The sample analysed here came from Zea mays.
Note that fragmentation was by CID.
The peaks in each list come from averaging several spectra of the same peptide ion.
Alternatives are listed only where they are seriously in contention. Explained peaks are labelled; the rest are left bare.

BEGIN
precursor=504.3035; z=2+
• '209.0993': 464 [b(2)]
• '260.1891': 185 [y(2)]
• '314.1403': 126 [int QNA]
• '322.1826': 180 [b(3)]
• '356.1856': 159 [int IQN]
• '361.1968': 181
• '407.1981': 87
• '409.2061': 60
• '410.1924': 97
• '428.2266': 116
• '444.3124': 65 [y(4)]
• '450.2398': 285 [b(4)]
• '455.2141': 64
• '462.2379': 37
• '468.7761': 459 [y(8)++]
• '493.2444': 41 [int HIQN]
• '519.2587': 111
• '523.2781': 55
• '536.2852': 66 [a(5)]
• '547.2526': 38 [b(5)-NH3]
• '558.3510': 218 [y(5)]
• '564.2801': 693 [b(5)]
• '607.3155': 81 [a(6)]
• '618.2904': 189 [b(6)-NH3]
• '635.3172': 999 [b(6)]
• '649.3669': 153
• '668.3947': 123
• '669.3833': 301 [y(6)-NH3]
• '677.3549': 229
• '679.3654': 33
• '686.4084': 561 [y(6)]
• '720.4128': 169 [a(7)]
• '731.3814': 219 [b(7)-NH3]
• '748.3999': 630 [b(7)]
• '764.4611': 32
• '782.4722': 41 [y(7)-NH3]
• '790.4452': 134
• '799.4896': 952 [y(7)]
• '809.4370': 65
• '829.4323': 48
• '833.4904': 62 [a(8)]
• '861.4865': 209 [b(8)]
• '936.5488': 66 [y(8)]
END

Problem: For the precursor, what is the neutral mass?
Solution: 1006.592 Da. Working: subtract the proton mass 1.00728 from the m/z, then multiply by 2.

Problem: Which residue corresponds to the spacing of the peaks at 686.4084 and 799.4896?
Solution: The residue matching the gap of 113.0812 is leucine or isoleucine (L/I), residue mass 113.0841.

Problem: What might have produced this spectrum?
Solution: AHIQNALLK
How sure: 0.99

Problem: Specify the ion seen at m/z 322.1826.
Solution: You are looking at b(3) at m/z 322.1826, which corresponds to the first 3 residues (AHI), charge 1+.